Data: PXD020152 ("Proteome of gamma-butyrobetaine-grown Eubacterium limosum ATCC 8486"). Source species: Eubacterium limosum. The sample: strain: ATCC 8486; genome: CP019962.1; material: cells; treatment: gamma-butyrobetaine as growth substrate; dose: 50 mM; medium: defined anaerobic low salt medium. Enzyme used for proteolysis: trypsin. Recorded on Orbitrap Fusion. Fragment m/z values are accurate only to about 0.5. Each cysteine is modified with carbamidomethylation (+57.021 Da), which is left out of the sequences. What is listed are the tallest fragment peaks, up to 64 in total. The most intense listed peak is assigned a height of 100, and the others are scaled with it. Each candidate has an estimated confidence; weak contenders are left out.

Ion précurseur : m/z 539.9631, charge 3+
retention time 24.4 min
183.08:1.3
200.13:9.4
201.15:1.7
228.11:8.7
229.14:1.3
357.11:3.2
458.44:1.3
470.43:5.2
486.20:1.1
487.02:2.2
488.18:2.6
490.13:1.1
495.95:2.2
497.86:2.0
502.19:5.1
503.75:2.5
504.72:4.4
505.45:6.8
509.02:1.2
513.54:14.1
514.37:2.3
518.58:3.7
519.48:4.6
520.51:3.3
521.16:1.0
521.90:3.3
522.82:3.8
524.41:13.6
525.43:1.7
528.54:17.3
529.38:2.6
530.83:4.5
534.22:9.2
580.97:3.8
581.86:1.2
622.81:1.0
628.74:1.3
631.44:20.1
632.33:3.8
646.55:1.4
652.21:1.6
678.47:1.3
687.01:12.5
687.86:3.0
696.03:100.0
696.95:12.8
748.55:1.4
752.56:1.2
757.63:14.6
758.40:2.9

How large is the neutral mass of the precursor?
Evaluating 3 × (m/z − 1.00728) gives 1616.867 Da.

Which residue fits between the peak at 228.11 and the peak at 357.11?
gap=129.00; residue=glutamate (E); residue mass=129.04

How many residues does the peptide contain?
15 residues long.

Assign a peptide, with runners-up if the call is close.
NLETLGVHSVHNAVK (near certain, 99%)

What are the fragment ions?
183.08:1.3 unassigned
200.13:9.4 a(2)
201.15:1.7 unassigned
228.11:8.7 b(2)
229.14:1.3 unassigned
357.11:3.2 b(3)
458.44:1.3 unassigned
470.43:5.2 unassigned
486.20:1.1 unassigned
487.02:2.2 unassigned
488.18:2.6 unassigned
490.13:1.1 unassigned
495.95:2.2 unassigned
497.86:2.0 unassigned
502.19:5.1 unassigned
503.75:2.5 unassigned
504.72:4.4 unassigned
505.45:6.8 unassigned
509.02:1.2 unassigned
513.54:14.1 unassigned
514.37:2.3 unassigned
518.58:3.7 unassigned
519.48:4.6 unassigned
520.51:3.3 unassigned
521.16:1.0 unassigned
521.90:3.3 unassigned
522.82:3.8 unassigned
524.41:13.6 y(10)++
525.43:1.7 unassigned
528.54:17.3 unassigned
529.38:2.6 unassigned
530.83:4.5 unassigned
534.22:9.2 parent-H2O+++
580.97:3.8 y(11)++
581.86:1.2 unassigned
622.81:1.0 unassigned
628.74:1.3 unassigned
631.44:20.1 y(12)++
632.33:3.8 unassigned
646.55:1.4 unassigned
652.21:1.6 unassigned
678.47:1.3 unassigned
687.01:12.5 b(13)++ or y(13)-H2O++
687.86:3.0 unassigned
696.03:100.0 y(13)++
696.95:12.8 unassigned
748.55:1.4 unassigned
752.56:1.2 unassigned
757.63:14.6 unassigned
758.40:2.9 unassigned